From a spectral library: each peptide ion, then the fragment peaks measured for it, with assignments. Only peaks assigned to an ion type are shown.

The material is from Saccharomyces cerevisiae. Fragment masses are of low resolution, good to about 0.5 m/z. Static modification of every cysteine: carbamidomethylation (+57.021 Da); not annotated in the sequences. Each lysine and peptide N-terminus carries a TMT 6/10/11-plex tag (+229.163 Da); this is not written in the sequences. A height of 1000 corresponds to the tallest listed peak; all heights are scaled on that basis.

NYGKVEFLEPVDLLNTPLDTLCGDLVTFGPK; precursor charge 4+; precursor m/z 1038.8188
• 461.19 / 55 <b4^2+>
• 473.28 / 403 <y2>
• 510.75 / 60 <b5^2+>
• 530.23 / 653 <y3>
• 531.19 / 259 <y3 13C>
• 575.43 / 110 <b6^2+>
• 677.43 / 275 <y4>
• 705.50 / 174 <b8^2+>
• 770.28 / 1000 <b9^2+>
• 778.32 / 425 <y5>
• 981.98 / 199 <y16^2+ or b13^2+>
• 1095.91 / 291 <y18^2+ or b15^2+>
• 1146.40 / 577 <b16^2+>
• 1251.11 / 124 <b18^2+>
• 1416.09 / 121 <b21^2+>
Assignment confidence: very strong, 99%

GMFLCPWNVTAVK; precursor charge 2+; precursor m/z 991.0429
• 376.13 / 420 <y1>
• 377.14 / 87 <y1 13C>
• 390.12 / 103 <a2>
• 418.26 / 239 <b2>
• 419.35 / 87 <b2 13C>
• 475.29 / 208 <y2>
• 476.37 / 68 <y2 13C>
• 537.20 / 137 <a3>
• 546.33 / 253 <y3>
• 565.21 / 549 <b3>
• 566.33 / 221 <b3 13C>
• 647.43 / 387 <y4>
• 648.45 / 139 <y4 13C>
• 650.33 / 100 <a4>
• 678.32 / 456 <b4>
• 746.41 / 176 <y5>
• 838.49 / 1000 <b5>
• 839.47 / 569 <b5 13C>
• 935.46 / 115 <b6>
• 982.78 / 409 <precursor-17^2+>
• 1121.50 / 126 <b7>
• 1122.53 / 105 <b7 13C>
• 1143.61 / 691 <y8>
• 1235.40 / 79 <b8>
• 1303.65 / 290 <y9>
• 1334.60 / 112 <b9>
• 1416.84 / 104 <y10>
• 1417.71 / 179 <b10-18>
• 1435.67 / 98 <b10>
• 1489.71 / 62 <b11-17>
• 1506.68 / 73 <b11>
• 1563.94 / 64 <y11>
• 1605.75 / 111 <b12>
Assignment confidence: very strong, 99%

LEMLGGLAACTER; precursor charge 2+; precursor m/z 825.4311
• 343.24 / 236 <b1>
• 472.29 / 939 <b2>
• 603.42 / 911 <b3>
• 636.34 / 169 <y5>
• 707.16 / 352 <y6>
• 716.19 / 520 <b4>
• 773.60 / 432 <b5>
• 802.37 / 304 <y7-18 or a6>
• 830.53 / 260 <b6>
• 934.46 / 921 <y9>
• 943.39 / 361 <b7>
• 1014.55 / 203 <b8>
• 1047.51 / 268 <y10>
• 1085.78 / 415 <b9>
• 1178.51 / 1000 <y11>
• 1307.59 / 735 <y12>
• 1475.79 / 287 <b12>
Assignment confidence: very strong, 99%